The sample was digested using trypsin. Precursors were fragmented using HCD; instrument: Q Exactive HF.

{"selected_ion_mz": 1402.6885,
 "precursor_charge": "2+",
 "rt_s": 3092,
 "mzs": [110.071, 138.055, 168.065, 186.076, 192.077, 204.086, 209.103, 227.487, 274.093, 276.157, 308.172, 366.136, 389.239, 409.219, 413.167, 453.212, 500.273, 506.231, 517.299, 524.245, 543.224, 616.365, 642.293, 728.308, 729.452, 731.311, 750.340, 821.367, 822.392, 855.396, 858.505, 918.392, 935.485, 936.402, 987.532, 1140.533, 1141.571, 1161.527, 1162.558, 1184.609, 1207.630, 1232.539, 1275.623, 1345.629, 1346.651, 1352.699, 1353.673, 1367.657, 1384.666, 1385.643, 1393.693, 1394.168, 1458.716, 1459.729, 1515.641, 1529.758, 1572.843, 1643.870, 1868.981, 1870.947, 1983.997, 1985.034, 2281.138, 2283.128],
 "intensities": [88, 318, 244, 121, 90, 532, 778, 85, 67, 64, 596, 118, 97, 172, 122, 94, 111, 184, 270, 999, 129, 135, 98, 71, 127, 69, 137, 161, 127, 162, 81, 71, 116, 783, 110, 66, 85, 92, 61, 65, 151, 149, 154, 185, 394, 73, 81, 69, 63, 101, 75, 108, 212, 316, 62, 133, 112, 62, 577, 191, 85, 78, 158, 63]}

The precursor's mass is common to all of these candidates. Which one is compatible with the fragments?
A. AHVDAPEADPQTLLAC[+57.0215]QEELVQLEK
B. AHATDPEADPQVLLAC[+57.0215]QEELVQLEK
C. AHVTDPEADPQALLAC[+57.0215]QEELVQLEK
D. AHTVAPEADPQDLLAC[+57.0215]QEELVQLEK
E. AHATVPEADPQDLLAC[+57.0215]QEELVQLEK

The peptide is AHVTDPEADPQALLAC[+57.0215]QEELVQLEK (C). How many b and y ions match? 17 for A, 16 for B, 27 for C, 17 for D and 16 for E.

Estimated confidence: 99%
Fragment assignments:
- immonium H, 110.071
- b2, 209.103
- y2, 276.157
- b3, 308.172
- y3, 389.239
- b4, 409.219
- int DPEA, 413.167
- int HVTD, 453.212
- y4-17, 500.273
- b5-18, 506.231
- y4, 517.299
- b5, 524.245
- y5, 616.365
- y6, 729.452
- b7, 750.340
- b8, 821.367
- y7, 858.505
- b9-18, 918.392
- b9, 936.402
- y8, 987.532
- b11, 1161.527
- b12, 1232.539
- y10, 1275.623
- b13, 1345.629
- y11, 1346.651
- precursor-18(2+), 1393.693
- precursor-17(2+), 1394.168
- b14, 1458.716
- y12, 1459.729
- b15, 1529.758
- y13, 1572.843
- y14, 1643.870
- y16, 1868.981
- y17, 1983.997
- y20, 2281.138